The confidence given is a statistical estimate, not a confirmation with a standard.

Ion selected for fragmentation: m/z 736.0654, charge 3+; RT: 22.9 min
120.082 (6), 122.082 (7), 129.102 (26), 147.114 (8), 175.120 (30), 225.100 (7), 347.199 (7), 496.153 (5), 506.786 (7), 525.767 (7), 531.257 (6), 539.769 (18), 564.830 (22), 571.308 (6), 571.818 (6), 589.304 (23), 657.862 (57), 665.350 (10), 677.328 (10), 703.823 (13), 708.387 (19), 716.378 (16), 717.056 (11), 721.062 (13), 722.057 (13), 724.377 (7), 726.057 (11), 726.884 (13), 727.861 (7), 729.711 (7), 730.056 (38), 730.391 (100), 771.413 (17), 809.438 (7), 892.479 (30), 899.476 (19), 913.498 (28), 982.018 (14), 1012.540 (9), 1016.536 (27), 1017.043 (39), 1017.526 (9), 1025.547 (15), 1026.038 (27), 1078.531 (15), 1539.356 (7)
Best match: RSHPLSVDGEVLQSIRQER
Certainty: probable, 90%
Runners-up: none in contention
Modified residues: none | Precursor error: +5.9 ppm | Intensity explained: 60% | Backbone bonds with an ion: 7 of 18 | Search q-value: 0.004 | Neutral mass: 2205.174 Da | Residues whose order the peaks leave open: P4-D8, G9-E10, L12-E18
Fragment assignments:
120.082 6 ?
122.082 7 ?
129.102 26 ?
147.114 8 ?
175.120 30 y(1)
225.100 7 internal SH
347.199 7 ?
496.153 5 ?
506.786 7 y(8)-NH3++
525.767 7 ?
531.257 6 b(10)-NH3++
539.769 18 b(10)++
564.830 22 y(9)++
571.308 6 ?
571.818 6 ?
589.304 23 b(11)++
657.862 57 y(11)++
665.350 10 ?
677.328 10 ?
703.823 13 ?
708.387 19 ?
716.378 16 ?
717.056 11 ?
721.062 13 ?
722.057 13 ?
724.377 7 ?
726.057 11 ?
726.884 13 ?
727.861 7 ?
729.711 7 ?
730.056 38 precursor-H2O+++
730.391 100 precursor-NH3+++
771.413 17 y(6)-NH3
809.438 7 ?
892.479 30 ?
899.476 19 y(7)-NH3
913.498 28 y(16)++
982.018 14 y(17)++
1012.540 9 ?
1016.536 27 b(18)++
1017.043 39 b(18)++ 13C
1017.526 9 ?
1025.547 15 y(18)++
1026.038 27 ?
1078.531 15 b(10)
1539.356 7 ?

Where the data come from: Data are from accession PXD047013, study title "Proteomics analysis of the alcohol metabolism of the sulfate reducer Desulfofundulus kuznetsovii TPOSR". Species: Desulfofundulus sp. TPOSR. Sample conditions: strain: TPOSR (DSM 110707); genome: GCF_011393055.1; material: cells; treatment: lactate (20 mM) as electron donor; time: mid-exponential phase. Peptides were produced with trypsin as the protease. Fragmentation: HCD; instrument: Orbitrap Exploris 480.